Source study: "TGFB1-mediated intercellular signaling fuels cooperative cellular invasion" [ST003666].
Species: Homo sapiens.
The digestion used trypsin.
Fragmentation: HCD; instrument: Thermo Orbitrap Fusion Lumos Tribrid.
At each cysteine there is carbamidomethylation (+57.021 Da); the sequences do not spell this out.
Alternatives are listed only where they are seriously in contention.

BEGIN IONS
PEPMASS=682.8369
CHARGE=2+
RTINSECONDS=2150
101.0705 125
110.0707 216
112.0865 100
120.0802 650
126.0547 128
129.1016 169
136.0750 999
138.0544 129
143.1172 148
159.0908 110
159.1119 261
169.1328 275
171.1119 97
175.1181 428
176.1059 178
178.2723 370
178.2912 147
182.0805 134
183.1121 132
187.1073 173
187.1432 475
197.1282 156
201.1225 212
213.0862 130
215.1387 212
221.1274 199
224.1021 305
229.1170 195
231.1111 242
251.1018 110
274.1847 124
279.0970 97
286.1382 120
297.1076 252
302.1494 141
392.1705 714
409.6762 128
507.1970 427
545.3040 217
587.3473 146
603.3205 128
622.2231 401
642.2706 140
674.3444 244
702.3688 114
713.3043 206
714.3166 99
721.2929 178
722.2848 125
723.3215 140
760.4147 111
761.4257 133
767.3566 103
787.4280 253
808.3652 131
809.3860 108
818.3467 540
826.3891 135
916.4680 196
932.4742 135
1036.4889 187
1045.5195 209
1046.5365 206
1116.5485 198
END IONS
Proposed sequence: FTAEELEAEIGR, probability 99%
Elemental formula: C59H93N15O22
Monoisotopic mass: 1363.6620 Da
Error: -2.0 ppm
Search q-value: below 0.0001
Protein match: Heat shock 70 kDa protein 13 (HSPA13, P48723)
Taxon: Homo sapiens
Termini: one end was not made by the enzyme
Assigned peaks:
  112.09 immonium R-NH3
  120.08 immonium F
  175.12 y1+
  221.13 a2+
  231.11 b2-H2O+
  302.15 b3-H2O+
  545.30 y5+
  674.34 y6+
  787.43 y7+
  916.47 y8+
  1045.52 y9+
  1116.55 y10+